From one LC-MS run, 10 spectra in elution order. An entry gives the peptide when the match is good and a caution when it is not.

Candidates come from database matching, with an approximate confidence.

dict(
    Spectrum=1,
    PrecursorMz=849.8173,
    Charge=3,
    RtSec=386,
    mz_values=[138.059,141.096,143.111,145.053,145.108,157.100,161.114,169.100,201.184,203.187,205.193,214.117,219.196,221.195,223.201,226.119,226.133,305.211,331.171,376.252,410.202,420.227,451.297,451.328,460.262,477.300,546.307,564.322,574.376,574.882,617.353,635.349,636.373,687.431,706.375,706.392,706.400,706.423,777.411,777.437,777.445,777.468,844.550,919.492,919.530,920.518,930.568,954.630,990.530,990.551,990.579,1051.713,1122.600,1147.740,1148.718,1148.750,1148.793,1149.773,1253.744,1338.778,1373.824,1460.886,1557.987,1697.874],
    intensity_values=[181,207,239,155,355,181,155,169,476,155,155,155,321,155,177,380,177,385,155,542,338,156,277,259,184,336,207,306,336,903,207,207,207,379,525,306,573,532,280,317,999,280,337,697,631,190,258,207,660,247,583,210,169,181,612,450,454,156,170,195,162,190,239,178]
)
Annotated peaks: 214.117 [int(AAA)], 305.211 [whole tag], 376.252 [b(1)], 410.202 [int(PSPQ)], 420.227 [int(PQPP)], 477.300 [b(2)], 564.322 [b(3)], 574.882 [y(5)^2], 617.353 [b(4)-H2O], 687.431 [y(7)^2], 706.400 [b(5)], 777.445 [b(6)], 919.530 [b(8)], 990.551 [b(9)], 1051.713 [y(4)], 1148.750 [y(5)], 1460.886 [y(8)], 1557.987 [y(9)]
Possible identities:
1) (itraq8)-ATSAAAAAAPSPQPPAK(itraq8)K(itraq8) (very strong, 99%)
Modified residues: an iTRAQ 8-plex tag on the N-terminus, an iTRAQ 8-plex tag on K17 and an iTRAQ 8-plex tag on K18
Error: -25.4 ppm
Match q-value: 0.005
Specificity: one end was not made by the enzyme

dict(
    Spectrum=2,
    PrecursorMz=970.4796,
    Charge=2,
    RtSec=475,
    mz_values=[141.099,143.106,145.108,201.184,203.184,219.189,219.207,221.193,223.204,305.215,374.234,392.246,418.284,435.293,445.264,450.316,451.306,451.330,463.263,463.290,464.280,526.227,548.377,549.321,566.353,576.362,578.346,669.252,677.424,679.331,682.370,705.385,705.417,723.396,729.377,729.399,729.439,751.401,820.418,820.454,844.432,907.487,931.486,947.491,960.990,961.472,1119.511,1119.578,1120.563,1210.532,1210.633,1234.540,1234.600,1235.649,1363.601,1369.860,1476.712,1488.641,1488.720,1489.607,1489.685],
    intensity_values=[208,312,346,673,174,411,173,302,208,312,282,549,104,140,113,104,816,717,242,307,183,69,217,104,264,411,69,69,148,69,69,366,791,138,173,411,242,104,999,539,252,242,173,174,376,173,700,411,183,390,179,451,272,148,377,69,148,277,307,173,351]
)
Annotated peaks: 305.215 [whole tag], 392.246 [b(1)], 435.293 [a(2)], 445.264 [b(2)-H2O], 463.290 [b(2)], 548.377 [a(3)], 549.321 [y(2)-NH3], 566.353 [y(2)], 576.362 [b(3)], 705.417 [b(4)], 729.399 [y(3)], 844.432 [y(4)], 931.486 [y(5)], 960.990 [precursor-H2O^2], 961.472 [precursor-NH3^2], 1363.601 [y(9)], 1476.712 [y(10)], 1488.641 [b(11)]
Possible identities:
1) (itraq8)-SAIEN(deam)STSDYDK(itraq8) as its M+1 isotope (strong, 90%)
Modified residues: an iTRAQ 8-plex tag on the N-terminus, deamidation on N5 and an iTRAQ 8-plex tag on K12

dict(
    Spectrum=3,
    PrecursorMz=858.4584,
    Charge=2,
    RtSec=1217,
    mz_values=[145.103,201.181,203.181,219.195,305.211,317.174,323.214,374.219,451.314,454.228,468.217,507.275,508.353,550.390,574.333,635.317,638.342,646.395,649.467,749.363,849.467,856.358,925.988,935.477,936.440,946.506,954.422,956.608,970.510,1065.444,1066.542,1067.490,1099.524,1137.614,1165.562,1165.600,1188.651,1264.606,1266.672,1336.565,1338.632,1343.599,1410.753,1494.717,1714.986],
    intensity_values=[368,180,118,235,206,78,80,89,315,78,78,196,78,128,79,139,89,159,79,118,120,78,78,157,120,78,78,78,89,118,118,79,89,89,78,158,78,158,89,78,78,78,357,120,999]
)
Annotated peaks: 305.211 [whole tag], 451.314 [y(1)], 507.275 [b(2)], 550.390 [y(2)], 649.467 [y(3)], 749.363 [b(4)], 849.467 [precursor-NH3^2], 1165.562 [b(7)], 1264.606 [b(8)]
Possible identities:
1) (itraq8)-SDQNWMVVK(itraq8) as its M+1 isotope (strong, 90%)
Modified residues: an iTRAQ 8-plex tag on the N-terminus and an iTRAQ 8-plex tag on K9
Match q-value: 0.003

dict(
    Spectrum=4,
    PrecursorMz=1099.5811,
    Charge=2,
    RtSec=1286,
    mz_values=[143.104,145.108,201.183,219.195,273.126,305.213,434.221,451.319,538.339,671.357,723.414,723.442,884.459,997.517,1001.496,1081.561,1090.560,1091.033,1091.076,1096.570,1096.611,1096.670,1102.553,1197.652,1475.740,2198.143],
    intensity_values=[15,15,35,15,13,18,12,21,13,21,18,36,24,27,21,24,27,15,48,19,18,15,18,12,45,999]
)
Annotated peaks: 305.213 [whole tag], 434.221 [b(8)-NH3^2], 451.319 [y(1)], 671.357 [b(6)], 723.442 [y(4)], 884.459 [b(8)], 1091.076 [precursor-NH3^2], 1096.611 [b(10)], 1102.553 [y(7)], 1197.652 [b(11)], 1475.740 [b(13)]
Possible identities:
1) RDGQTLNVLVTYDANSK(itraq8) (strong, 90%)
Modified residues: an iTRAQ 8-plex tag on K17
Error: -7.7 ppm
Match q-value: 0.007

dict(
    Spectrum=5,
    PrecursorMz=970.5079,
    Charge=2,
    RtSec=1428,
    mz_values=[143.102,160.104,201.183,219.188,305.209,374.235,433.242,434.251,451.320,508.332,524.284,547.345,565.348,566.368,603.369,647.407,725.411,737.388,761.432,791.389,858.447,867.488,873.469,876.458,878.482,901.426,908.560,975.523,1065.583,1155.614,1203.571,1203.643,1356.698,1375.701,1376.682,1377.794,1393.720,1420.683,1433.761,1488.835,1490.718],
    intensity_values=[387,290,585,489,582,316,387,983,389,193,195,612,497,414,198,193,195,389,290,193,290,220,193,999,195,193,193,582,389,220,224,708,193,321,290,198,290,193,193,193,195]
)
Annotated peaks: 434.251 [b(1)], 451.320 [y(1)], 508.332 [y(2)], 524.284 [y(8)-NH3^2], 547.345 [b(2)], 761.432 [b(4)], 858.447 [b(5)-H2O], 876.458 [b(5)], 975.523 [b(6)], 1203.643 [b(8)], 1375.701 [b(10)], 1376.682 [y(11)-NH3], 1393.720 [y(11)]
Possible identities:
1) (itraq8)-ELVDDVVEGN(deam)GGK(itraq8) (moderate, 70%)
2) (itraq8)-ELVDDVVEGNGGK(itraq8) as its M+1 isotope (very weak, 20%)
The 1 Da shift has two readings: isotope or deamidation.
Source protein: Uncharacterized protein (Ahy_A04g017068, A0A445D9V5)
Position in protein: 411-423

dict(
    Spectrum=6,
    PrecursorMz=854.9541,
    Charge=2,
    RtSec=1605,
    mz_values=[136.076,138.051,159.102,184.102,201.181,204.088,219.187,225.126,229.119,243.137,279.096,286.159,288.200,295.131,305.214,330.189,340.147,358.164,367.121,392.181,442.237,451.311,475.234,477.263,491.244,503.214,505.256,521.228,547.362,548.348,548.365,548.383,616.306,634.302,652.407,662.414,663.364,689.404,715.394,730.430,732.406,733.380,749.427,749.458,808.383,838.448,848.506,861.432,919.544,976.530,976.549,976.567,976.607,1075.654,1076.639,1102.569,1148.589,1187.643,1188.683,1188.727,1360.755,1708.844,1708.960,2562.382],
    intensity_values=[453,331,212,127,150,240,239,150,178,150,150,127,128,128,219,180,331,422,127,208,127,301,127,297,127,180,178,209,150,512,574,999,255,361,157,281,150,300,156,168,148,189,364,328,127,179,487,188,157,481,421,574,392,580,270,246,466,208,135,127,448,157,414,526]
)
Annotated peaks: 136.076 [Imm-Y], 225.126 [b(2)-H2O], 243.137 [b(2)], 305.214 [whole tag], 340.147 [b(3)-H2O], 358.164 [b(3)], 392.181 [int(LDY)], 451.311 [y(1)], 503.214 [b(4)-H2O], 521.228 [b(4)], 548.365 [y(2)], 616.306 [b(5)-H2O], 634.302 [b(5)], 662.414 [y(3)], 732.406 [y(4)-NH3], 733.380 [b(6)], 749.458 [y(4)], 848.506 [y(5)], 861.432 [b(8)], 919.544 [y(6)], 976.567 [y(7)], 1075.654 [y(8)], 1188.727 [y(9)]
Possible identities:
1) ELDYLVGAVSNPK(itraq8) (very strong, 99%)
Modified residues: an iTRAQ 8-plex tag on K13
Error: -24.2 ppm
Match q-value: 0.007

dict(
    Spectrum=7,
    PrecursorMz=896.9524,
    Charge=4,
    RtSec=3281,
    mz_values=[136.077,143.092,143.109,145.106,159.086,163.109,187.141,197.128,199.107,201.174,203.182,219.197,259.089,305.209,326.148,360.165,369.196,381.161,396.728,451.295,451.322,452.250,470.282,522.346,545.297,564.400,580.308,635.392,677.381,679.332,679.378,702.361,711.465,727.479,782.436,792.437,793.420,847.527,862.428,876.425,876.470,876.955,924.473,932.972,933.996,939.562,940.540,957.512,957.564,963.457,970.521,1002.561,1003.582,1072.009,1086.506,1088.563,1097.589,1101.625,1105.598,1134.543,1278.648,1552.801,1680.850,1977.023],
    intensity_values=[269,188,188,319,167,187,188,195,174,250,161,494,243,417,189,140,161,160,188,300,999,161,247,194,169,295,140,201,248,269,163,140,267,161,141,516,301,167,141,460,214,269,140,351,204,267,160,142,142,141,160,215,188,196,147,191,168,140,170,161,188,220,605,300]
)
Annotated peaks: 136.077 [Imm-Y], 305.209 [whole tag], 451.322 [y(1)], 470.282 [b(3)^2], 564.400 [y(2)], 727.479 [y(3)], 876.470 [b(11)^2], 924.473 [b(12)-NH3^2], 939.562 [b(3)], 957.512 [y(5)], 1088.563 [b(15)-H2O^2], 1097.589 [b(15)^2], 1278.648 [y(8)], 1552.801 [b(9)], 1680.850 [b(10)]
Possible identities:
1) (itraq8)-SK(itraq8)DPNDGTEQALLSELSSFN(deam)DYLK(itraq8) (strong, 85%)
Modified residues: an iTRAQ 8-plex tag on the N-terminus, an iTRAQ 8-plex tag on K2, deamidation on N20 and an iTRAQ 8-plex tag on K24
Error: -23.9 ppm
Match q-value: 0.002

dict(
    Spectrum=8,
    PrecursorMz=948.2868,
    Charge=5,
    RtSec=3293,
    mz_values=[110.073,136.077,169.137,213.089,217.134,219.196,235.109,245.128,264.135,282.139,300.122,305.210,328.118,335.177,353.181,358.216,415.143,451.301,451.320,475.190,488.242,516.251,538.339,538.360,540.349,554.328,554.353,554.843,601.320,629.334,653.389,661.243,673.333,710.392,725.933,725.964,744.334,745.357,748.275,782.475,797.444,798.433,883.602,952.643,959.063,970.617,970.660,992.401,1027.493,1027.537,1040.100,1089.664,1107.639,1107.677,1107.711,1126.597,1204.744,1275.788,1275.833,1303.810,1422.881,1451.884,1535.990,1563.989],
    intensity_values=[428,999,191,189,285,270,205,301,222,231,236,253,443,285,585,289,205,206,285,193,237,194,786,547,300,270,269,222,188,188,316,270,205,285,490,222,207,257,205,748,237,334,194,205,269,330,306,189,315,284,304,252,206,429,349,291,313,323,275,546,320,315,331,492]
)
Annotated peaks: 110.073 [Imm-H], 136.077 [Imm-Y], 217.134 [int(PF-CO)], 235.109 [int(AY)], 245.128 [int(PF)], 305.210 [whole tag], 353.181 [int(PPSA)], 415.143 [int(DSPD)], 451.320 [y(1)], 538.360 [y(2)], 554.353 [b(7)^2], 653.389 [y(3)], 661.243 [int(PDDFAD)], 710.392 [y(4)], 725.933 [b(10)^2], 782.475 [b(11)^2], 797.444 [y(5)], 883.602 [b(5)], 952.643 [b(6)-H2O], 970.617 [b(6)], 1027.537 [y(7)], 1040.100 [b(16)^2], 1089.664 [b(7)-H2O], 1107.677 [b(7)], 1126.597 [y(8)], 1204.744 [b(8)], 1303.810 [b(9)], 1563.989 [b(11)]
Possible identities:
1) (itraq8)-RVPILSHPVFLPPSAYIDSPDDFADSPFILVTESGN(deam)SK(itraq8) (strong, 90%)
Modified residues: an iTRAQ 8-plex tag on the N-terminus, deamidation on N36 and an iTRAQ 8-plex tag on K38
Error: -18.2 ppm
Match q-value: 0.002

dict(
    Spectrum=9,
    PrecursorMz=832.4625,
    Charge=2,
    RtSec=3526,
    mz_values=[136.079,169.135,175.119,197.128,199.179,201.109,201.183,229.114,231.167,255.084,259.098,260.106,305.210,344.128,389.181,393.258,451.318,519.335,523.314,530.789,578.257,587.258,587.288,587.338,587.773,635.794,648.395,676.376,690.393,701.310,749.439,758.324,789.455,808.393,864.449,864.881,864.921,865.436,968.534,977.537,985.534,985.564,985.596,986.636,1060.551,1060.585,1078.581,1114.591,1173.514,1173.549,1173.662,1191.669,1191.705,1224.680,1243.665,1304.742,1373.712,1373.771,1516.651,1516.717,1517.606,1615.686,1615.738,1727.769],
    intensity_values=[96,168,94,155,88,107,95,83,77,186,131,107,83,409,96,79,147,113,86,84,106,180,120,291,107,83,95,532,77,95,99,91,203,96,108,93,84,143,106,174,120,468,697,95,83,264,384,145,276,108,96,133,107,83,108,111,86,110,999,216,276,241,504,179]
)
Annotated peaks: 231.167 [y(2)], 305.210 [whole tag], 648.395 [b(3)], 749.439 [b(4)], 864.449 [b(5)], 977.537 [b(6)], 1060.585 [b(7)-H2O], 1078.581 [b(7)], 1173.662 [b(8)-H2O], 1191.669 [b(8)], 1304.742 [b(9)]
Possible identities:
1) (itraq8)-ETLTDLTIIEVL (strong, 85%)
Modified residues: an iTRAQ 8-plex tag on the N-terminus
Error: -29.7 ppm
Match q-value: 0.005
Specificity: one end was not made by the enzyme

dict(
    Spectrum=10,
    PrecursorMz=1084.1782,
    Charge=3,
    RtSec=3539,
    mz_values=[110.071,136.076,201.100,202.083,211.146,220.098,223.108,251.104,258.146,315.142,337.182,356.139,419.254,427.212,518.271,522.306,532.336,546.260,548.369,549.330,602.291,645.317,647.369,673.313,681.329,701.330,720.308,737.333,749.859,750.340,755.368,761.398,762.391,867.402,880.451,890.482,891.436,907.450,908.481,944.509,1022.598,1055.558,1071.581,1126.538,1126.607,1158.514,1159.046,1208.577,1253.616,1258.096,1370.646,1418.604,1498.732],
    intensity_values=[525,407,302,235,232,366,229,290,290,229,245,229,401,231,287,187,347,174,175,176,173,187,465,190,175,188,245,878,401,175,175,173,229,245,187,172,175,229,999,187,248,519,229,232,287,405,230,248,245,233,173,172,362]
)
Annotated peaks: 110.071 [Imm-H], 136.076 [Imm-Y], 202.083 [y(2)-H2O], 258.146 [int(GIS)], 356.139 [int(SMH)], 419.254 [b(1)], 532.336 [b(2)], 602.291 [y(11)^2], 647.369 [b(3)], 720.308 [y(7)-NH3], 737.333 [y(7)], 761.398 [b(4)], 890.482 [b(5)-H2O], 891.436 [b(5)-NH3], 908.481 [b(5)], 1055.558 [b(6)], 1498.732 [b(10)]
Possible identities:
1) (itraq8)-NIDNFFAENEMLAFSMHVVPGISYSN (strong, 90%)
Modified residues: an iTRAQ 8-plex tag on the N-terminus
Error: -8.9 ppm
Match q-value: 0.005
Source protein: Catalase (Ahy_A08g037744, A0A445BRP0)
Position in protein: 311-336
Specificity: one end was not made by the enzyme

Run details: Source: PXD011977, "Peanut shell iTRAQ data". The specimen is from Arachis hypogaea. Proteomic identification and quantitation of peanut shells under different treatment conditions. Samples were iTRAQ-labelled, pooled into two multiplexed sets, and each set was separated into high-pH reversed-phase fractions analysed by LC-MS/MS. Sample conditions: run type: fraction series; material: shell; extract: high-pH reversed-phase peptide fraction; itraq channels: mixed treatment conditions. Protease used: trypsin. The spectra were recorded on TripleTOF 5600.